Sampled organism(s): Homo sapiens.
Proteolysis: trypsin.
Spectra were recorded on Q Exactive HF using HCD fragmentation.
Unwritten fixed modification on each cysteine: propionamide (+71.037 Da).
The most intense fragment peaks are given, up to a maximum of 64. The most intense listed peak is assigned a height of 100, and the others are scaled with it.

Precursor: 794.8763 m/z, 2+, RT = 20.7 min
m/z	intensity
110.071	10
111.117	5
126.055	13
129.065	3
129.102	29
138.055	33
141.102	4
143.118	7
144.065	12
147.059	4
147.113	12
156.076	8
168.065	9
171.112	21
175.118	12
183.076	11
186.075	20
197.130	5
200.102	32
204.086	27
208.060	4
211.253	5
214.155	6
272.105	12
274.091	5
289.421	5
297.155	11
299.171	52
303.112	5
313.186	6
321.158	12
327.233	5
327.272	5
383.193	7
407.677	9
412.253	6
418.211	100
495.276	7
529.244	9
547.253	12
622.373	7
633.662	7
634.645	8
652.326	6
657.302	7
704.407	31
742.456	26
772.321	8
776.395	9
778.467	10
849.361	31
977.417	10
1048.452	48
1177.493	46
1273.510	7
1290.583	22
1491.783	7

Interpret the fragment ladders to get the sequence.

A precursor at m/z 794.8763 with charge 2+ means a neutral mass of 1587.738 Da.

y series | from C-terminus | start H2O + H+ (19.018):
y1 147.113: +128.095 = K
y2 321.158: +174.045 = C(+71.04)
y3 418.211: +97.053 = P
y4 547.253: +129.042 = E
y6 849.361: +302.108 = a gap, perhaps C(+71.04) + Q
y7 977.417: +128.056 = Q
y8 1048.452: +71.035 = A
y9 1177.493: +129.041 = E
y10 1290.583: +113.090 = L/I
Delta (MH+ - last y): 298.16 = an unresolved gap

The b ladder begins at 1.007 (a proton) and is read from the N-terminus:
b2 171.112: +170.105 = a gap, perhaps A + V, or G + L/I
b3 299.171: +128.059 = Q
b4 412.253: +113.082 = L/I

So far the sequence reads [gap 170.105]QLEAQ[gap 302.108]EPCK, with masses in place of the unread parts. Read L as L or I.

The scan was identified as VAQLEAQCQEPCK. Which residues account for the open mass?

Gap 170.105 -> VA (170.106)
Gap 302.108 -> C[Propionamide]Q (302.105)
The whole peptide comes to 1587.739 Da, against 1587.738 measured.

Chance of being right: 0.99
Assigned peaks: 129.102 y(1)-H2O, 143.118 a(2), 147.113 y(1), 171.112 b(2), 200.102 int. AQ, 272.105 int. PC, 299.171 b(3), 303.112 int. QC, 313.186 int. AQL, 321.158 y(2), 412.253 b(4), 418.211 y(3), 529.244 y(4)-H2O, 547.253 y(4), 657.302 y(5)-H2O, 849.361 y(6), 977.417 y(7), 1048.452 y(8), 1177.493 y(9), 1290.583 y(10)